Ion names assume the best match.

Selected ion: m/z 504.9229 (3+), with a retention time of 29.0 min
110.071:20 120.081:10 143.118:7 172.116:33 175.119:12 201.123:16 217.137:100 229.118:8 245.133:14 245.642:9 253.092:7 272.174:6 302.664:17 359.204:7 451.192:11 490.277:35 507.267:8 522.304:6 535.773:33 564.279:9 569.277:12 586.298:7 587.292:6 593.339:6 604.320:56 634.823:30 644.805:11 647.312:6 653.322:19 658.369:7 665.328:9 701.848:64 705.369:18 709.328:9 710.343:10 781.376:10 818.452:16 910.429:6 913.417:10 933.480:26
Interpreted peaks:
mz,ion
175.119,y1 +R
507.267,y4 +GQF
604.320,y5 +P
302.664,y5^2
705.369,y6 +T
818.452,y7 +L
933.480,y8 +D
535.773,y9^2 +H
586.298,y10^2 +T
634.823,y11^2 +P
245.133,b2 +MI
587.292,y5-17
217.137,a2
201.123,internal DL-28
229.118,internal DL
253.092,internal HD
451.192,internal PTHD
564.279,internal PTHDL
665.328,internal PTHDLT
110.071,Imm-H
120.081,Imm-F
Peptide matches:
  MIPTHDLTPGQFR - 0.90
PTMs: none | Calculated monoisotopic mass: 1511.7555 Da | Explained intensity: 61% | Backbone bonds with an ion: 9 of 12 | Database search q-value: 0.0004 | Protein match: Cytochrome c oxidase subunit 2 (COII, C7S7A9) | Taxon: Scophthalmus maximus | Neutral mass: 1511.747 Da | Residues whose order the peaks leave open: M1-I2, G10-F12

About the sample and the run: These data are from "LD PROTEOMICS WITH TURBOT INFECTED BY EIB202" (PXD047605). The sample is from Scophthalmus maximus. Conditions of this sample: material: liver lipid droplets; time: 48 hours post-injection; treatment: PBS injection (control). Enzymatic digestion was performed using trypsin. Measured on Q Exactive HF (HCD).